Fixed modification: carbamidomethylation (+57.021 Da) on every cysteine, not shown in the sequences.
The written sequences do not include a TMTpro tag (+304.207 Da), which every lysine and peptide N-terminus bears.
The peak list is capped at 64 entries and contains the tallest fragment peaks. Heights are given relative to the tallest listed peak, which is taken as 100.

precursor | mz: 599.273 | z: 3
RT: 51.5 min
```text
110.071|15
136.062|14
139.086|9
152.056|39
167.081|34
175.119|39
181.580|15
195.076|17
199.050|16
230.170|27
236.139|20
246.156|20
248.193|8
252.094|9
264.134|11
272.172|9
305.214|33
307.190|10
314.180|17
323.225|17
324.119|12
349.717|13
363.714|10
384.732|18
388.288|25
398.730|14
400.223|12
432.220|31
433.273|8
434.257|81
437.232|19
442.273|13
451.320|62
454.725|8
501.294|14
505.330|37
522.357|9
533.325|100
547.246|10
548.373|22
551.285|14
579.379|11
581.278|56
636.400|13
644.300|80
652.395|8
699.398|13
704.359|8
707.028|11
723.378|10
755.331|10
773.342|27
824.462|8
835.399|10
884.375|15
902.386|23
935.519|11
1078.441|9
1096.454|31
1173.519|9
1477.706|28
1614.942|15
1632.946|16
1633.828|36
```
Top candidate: EVPS(ph)PEEPDQER, firm, 99%
Mods: phosphorylation on S4
Formula: C66[13C]7H116N17[15N]2O31P
Calculated monoisotopic mass: 1794.7998 Da
Explained intensity: 36%
Bond coverage: 8 of 11
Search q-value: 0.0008
From protein: Histone-lysine N-methyltransferase ASH1L (Ash1l, Q99MY8)
Organism: Mus musculus
Order not shown by the fragments: P3-P5, Q10-E11
Peaks accounted for: 175.119 is y1, 305.214 is tag ion, 432.220 is y3, 434.257 is b1, 505.330 is a2, 533.325 is b2, 547.246 is y4, 644.300 is y5, 699.398 is b4-H3PO4, 755.331 is y6-H2O, 773.342 is y6, 884.375 is y7-H2O, 902.386 is y7

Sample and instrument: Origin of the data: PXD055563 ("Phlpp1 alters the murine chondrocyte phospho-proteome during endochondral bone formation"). Source organism: Mus musculus. Sample conditions: material: chondrocytes; extract: phosphopeptide enriched (Fe-NTA); fraction: 09. The proteins had been digested by trypsin. Source instrument: Orbitrap Fusion Lumos.